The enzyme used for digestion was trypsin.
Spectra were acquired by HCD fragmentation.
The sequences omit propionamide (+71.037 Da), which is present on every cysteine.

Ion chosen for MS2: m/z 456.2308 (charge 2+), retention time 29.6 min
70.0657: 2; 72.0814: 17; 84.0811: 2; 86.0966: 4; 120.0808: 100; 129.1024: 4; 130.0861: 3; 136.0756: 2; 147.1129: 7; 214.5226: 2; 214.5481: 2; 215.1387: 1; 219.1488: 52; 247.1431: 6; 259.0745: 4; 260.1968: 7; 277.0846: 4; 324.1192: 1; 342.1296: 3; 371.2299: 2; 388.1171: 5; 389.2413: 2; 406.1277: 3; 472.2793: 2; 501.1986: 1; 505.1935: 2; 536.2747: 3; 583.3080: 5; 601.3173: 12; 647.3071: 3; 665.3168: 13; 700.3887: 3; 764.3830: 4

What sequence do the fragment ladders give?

In neutral form, the 2+ precursor at m/z 456.2308 has a mass of 910.447 Da.

y series, reading in from the C-terminus, initial value water plus a proton (19.018):
y1 147.1129: +128.0951 = K
y2 260.1968: +113.0839 = L/I
y3 389.2413: +129.0445 = E
y4 536.2747: +147.0334 = M(+15.99)
y5 665.3168: +129.0421 = E
y6 764.3830: +99.0662 = V
Subtract the last y ion from the whole peptide (MH+): 147.07 = F

The spectrum matches FVEM[Oxidation]EIK, whose calculated mass is 910.447 Da. The ladders do not distinguish L from I.

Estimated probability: 0.99
Assigned peaks:
imm(V): 72.08
imm(K-NH3): 84.08
imm(L/I): 86.10
imm(F): 120.08
y1-H2O: 129.10
y1-NH3: 130.09
y1: 147.11
a2: 219.15
b2: 247.14
EM[Oxidation]-H2O internal: 259.07
y2: 260.20
EM[Oxidation] internal: 277.08
y3-H2O: 371.23
EM[Oxidation]E-H2O internal: 388.12
y3: 389.24
EM[Oxidation]E internal: 406.13
y4-CH4SO: 472.28
VEM[Oxidation]E internal: 505.19
y4: 536.27
y5-CH4SO: 601.32
y5-H2O: 647.31
y5: 665.32
y6-CH4SO: 700.39
y6: 764.38